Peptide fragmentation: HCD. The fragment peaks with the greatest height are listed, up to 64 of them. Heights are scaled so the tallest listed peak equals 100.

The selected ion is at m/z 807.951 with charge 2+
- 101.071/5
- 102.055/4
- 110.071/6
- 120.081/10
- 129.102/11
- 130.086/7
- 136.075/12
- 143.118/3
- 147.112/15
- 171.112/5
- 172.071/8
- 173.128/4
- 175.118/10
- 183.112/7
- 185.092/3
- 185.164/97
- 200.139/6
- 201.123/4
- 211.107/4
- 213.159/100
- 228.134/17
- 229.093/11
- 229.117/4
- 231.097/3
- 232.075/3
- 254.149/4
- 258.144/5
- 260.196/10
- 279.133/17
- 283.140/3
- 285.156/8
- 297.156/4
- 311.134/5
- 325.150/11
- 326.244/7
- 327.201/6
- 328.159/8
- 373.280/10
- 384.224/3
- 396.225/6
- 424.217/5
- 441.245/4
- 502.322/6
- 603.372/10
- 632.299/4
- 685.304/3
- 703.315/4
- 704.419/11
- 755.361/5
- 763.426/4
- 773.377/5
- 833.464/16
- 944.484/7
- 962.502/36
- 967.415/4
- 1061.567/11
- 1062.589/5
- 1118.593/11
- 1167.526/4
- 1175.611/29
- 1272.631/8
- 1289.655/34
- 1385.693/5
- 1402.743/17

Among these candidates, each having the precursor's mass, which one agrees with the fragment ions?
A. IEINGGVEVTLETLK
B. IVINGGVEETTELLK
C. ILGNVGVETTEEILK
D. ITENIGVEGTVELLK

Answer: B
Matched b and y fragment ions: 4 for A, 15 for B, 8 for C and 4 for D.

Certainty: 99%
Assigned peaks: b2 at 213.16, a2 at 185.16, y8 at 962.50, y12 at 1289.66, y11 at 1175.61, y13 at 1402.74, int IN at 228.13, y7 at 833.46, y1 at 147.11, y9 at 1061.57, y1-H2O at 129.10, y10 at 1118.59, int NGG at 229.09, y6 at 704.42, y5 at 603.37, y2 at 260.20, y3 at 373.28, int ING at 285.16, y12-NH3 at 1272.63, int NG at 172.07, int NGGV at 328.16, y1-NH3 at 130.09, b3 at 326.24, y8-H2O at 944.48, y4 at 502.32, int IN-CO at 200.14, int VIN at 327.20, int VE-H2O at 211.11, int VE-CO at 201.12, int VE at 229.12, imm E at 102.06, int VING at 384.22, int ET at 231.10